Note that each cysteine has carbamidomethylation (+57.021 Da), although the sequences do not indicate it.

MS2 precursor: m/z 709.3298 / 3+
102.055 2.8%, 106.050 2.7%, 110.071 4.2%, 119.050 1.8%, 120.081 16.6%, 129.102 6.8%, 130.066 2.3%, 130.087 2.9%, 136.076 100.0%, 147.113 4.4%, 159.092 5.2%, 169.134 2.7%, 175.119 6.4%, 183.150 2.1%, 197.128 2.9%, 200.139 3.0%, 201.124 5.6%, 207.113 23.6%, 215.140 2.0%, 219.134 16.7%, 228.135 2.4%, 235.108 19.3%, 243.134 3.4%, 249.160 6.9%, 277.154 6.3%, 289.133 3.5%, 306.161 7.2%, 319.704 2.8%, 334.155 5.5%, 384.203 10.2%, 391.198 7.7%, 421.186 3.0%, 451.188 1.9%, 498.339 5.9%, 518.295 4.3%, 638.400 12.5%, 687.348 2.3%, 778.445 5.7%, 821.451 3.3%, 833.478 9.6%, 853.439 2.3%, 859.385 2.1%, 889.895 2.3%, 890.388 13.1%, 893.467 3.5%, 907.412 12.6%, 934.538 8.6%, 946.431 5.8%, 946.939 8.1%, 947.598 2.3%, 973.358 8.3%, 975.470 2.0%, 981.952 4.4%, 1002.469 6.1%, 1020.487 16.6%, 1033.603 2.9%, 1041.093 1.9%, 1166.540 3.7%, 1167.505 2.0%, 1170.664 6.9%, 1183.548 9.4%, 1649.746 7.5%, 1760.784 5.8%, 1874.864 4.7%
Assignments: 147.113 [y1], 518.295 [y5], 778.445 [y7], 893.467 [y8], 1649.746 [y15], 889.895 [y16++], 946.431 [y17++], 981.952 [y18++], 235.108 [b2], 973.358 [b9], 129.102 [y1-H2O], 130.087 [y1-NH3], 1760.784 [y16-H2O], 1874.864 [y17-NH3], 207.113 [a2], 215.140 [int(LE-CO)], 243.134 [int(LE)], 102.055 [E immonium], 120.081 [F immonium], 136.076 [Y immonium], 946.939 [y17++ iso1]
Peptide candidates: {"YALEGNATDLFDFIASNVK + a calcium ion in place of two protons (+37.947 Da) (site open)": 0.90}
Source protein: Phosphotransferase (Tb10.70.5800, Q38C41)
Position in protein: 121-139
Taxon: Trypanosoma brucei
Observed mass: 2124.968 Da

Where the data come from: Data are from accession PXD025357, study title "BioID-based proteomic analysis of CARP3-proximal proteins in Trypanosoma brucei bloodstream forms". The sample was sourced from Trypanosoma brucei. Sample conditions: material: cells; time: bloodstream form. Digestion was done with trypsin. Measurements were performed with Q Exactive as the instrument. Note that fragments of known charge are reported as if singly charged.